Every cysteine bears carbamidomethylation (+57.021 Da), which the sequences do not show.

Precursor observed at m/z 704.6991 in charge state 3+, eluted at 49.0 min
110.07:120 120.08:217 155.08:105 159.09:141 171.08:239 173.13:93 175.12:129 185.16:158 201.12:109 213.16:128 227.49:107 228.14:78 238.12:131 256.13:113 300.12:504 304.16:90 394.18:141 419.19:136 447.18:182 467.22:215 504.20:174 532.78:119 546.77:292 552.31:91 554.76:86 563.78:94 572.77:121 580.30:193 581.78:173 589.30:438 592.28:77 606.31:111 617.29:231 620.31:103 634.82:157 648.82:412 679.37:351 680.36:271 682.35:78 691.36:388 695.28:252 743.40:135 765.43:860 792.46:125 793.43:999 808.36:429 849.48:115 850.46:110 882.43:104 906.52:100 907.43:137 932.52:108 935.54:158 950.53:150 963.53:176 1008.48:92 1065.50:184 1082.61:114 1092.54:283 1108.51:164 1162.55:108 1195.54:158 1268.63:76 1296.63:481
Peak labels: y_3+ +CSK = 394.18, y_5+ +DW = 695.28, y_6+ +L = 808.36, y_7+ +V = 907.43, y_8+ +T = 1008.48, y_9+ +G = 1065.50, y_10+ +P = 1162.55, y_10++ = 581.78, b_2+ +IS = 201.12, b_4+ +EH = 467.22, b_5+ +I = 580.30, b_6+ +V = 679.37, b_7+ +I = 792.46, b_8+ +G = 849.48, b_9+ +T = 950.53, y_10-H2O++ = 572.77, b_9-H2O+ = 932.52, a_2+ = 173.13, a_5+ = 552.31, int GTP-H2O = 238.12, int GTP = 256.13, Imm-H = 110.07, Imm-W = 159.09
Peptide matches: {"ISEHIVIGTPGTVLDWCSK": "secure"}
Chemical formula: C94H150N24O29S | Calculated monoisotopic mass: 2111.0721 Da | Order taken from the database: I1-S2, E3-H4, D15-W16, C17-K19

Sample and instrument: The sample was taken from Bos taurus. Rumen epithelium ground in liquid nitrogen, lysed in urea buffer, reduced, alkylated, acetone precipitated, trypsin digested and C18 desalted. Label-free nanoLC-MS/MS on a C18 column with a Q Exactive HF, data-dependent top-40 HCD. The sample: strain: Holstein; material: rumen epithelium. Protein cleavage by trypsin. Mass spectrometer: Q Exactive HF. Fragmentation method: HCD.